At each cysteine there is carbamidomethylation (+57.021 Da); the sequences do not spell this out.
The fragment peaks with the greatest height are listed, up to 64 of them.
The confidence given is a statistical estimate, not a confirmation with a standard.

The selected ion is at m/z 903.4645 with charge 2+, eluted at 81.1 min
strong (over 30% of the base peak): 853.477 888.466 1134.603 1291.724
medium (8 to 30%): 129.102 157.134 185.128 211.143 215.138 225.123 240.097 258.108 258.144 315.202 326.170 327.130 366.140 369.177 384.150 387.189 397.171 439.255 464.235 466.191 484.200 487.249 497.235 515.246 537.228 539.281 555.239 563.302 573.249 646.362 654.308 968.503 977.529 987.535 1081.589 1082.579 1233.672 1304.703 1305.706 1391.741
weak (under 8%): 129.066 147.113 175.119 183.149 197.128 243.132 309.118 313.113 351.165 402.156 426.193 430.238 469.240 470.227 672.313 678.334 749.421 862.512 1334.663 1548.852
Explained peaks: y(1) +K 147.113 | y(4) +TSE 464.235 | y(5) +V 563.302 | y(6) +D 678.334 | y(8) +PL 888.466 | y(9) +V 987.535 | y(10) +F 1134.603 | y(11) +V 1233.672 | y(12) +A 1304.703 | y(13) +S 1391.741 | b(2) +EL 243.132 | b(6) 573.249 | b(7) +V 672.313 | y(1)-H2O 129.102 | y(2)-H2O 258.144 | b(2)-H2O 225.123 | b(4)-H2O 397.171 | b(5)-H2O 484.200 | b(6)-H2O 555.239 | b(7)-H2O 654.308 | a(2) 215.138 | internal-PLD 326.170
Best hit: ELGDSAVFVPLDVTSEK
Posterior probability: 0.99
Elemental formula: C80H128N18O29
Monoisotopic mass: 1804.9095 Da
Precursor mass error: +2.8 ppm
Matched intensity: 41%
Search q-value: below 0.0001
Protein match: 3-hydroxyacyl-CoA dehydrogenase type-2 (100114736, A0A7M7G9I7)
Location: 47-63
Taxon: Nasonia vitripennis
Precursor neutral mass: 1804.914 Da
Looks chimeric with: EQSGLPLIDPNVIDPAK/2 at m/z 903.49, with b(2) 258.108 | y(3) 315.202 | b(5) 515.246 | y(8) 853.477 | y(9) 968.503 | y(10) 1081.589 | y(12) 1291.724 | y(15) 1548.852

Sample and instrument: Biological source: Nasonia vitripennis. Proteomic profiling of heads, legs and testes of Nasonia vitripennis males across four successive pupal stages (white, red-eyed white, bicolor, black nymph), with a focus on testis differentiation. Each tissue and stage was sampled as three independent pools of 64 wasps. The peptides result from digestion with trypsin. Measurements were performed with Q Exactive HF as the instrument.